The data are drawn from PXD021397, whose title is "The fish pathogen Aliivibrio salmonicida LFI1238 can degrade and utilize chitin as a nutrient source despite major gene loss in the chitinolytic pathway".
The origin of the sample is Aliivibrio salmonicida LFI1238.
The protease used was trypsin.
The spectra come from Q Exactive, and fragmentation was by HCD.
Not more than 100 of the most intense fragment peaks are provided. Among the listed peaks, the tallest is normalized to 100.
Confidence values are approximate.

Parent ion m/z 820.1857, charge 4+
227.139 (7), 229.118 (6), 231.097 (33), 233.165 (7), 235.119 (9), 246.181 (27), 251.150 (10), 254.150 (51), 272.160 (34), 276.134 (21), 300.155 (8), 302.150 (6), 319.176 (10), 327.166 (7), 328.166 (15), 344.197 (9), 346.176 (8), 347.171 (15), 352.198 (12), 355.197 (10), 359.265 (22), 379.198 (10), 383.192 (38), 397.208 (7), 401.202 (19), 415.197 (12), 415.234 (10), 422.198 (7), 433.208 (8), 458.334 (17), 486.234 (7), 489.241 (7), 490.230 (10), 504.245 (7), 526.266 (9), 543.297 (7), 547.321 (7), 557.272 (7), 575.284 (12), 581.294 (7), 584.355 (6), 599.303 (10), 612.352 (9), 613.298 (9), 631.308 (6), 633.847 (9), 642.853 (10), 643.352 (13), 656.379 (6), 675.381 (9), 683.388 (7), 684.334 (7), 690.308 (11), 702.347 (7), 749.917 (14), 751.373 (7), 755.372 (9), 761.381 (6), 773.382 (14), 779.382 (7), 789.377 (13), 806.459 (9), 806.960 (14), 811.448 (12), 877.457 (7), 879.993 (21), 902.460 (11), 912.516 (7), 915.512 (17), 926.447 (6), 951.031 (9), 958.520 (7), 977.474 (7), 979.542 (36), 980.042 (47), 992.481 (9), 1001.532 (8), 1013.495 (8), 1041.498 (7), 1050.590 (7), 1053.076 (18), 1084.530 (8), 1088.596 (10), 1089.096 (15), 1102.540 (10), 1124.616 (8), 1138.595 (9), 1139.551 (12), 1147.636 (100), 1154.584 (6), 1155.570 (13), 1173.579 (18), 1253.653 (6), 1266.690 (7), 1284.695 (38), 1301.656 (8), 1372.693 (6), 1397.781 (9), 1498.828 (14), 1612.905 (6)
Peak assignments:
246.18 y(2)
359.27 y(3)
458.33 y(4)
1050.59 y(9)
1147.64 y(10)
1284.70 y(11)
642.85 y(11)^2
1397.78 y(12)
1498.83 y(13)
749.92 y(13)^2
806.46 y(14)^2
879.99 y(15)^2
915.51 y(16)^2
951.03 y(17)^2
979.54 y(18)^2
1053.08 y(19)^2
1088.60 y(20)^2
272.16 b(3)
401.20 b(4)
599.30 b(6)
1102.54 b(11)
1173.58 b(12)
1266.69 y(11)-H2O
633.85 y(11)-H2O^2
254.15 b(3)-H2O
383.19 b(4)-H2O
581.29 b(6)-H2O
1013.50 b(10)-H2O
1084.53 b(11)-H2O
1155.57 b(12)-H2O
1301.66 b(25)-H2O^2
229.12 EV internal
231.10 TE internal
235.12 HP internal
251.15 LH internal
276.13 AFG internal
300.16 TPT internal
327.17 PTQ internal
328.17 PTF-H2O internal
346.18 PTF internal
347.17 AAFG internal
352.20 TLH internal
397.21 PTPT internal
433.21 PTFS internal
490.23 PTQY internal
504.25 PTFSA internal
575.28 PTFSAA internal
631.31 PTPTFS internal
690.31 PTQYAE internal
643.35 y(11)^2 13C
806.96 y(14)^2 13C
980.04 y(18)^2 13C
1089.10 y(20)^2 13C
Peptide call: GITEPTPTFSAAFGAAFLTLHPTQYAEVLVK
ID confidence: secure
Other possibilities: nothing close
Mods: none
Formula: C154H233N35O44
Bonds covered: 18 of 30
Protein match: Phosphoenolpyruvate carboxykinase (ATP) (pckA, B6EGP7)
Position in protein: 397-427
Residues the ladder does not order: G1-T3, P5-T6, P7-A11, T23-E27, V30-K31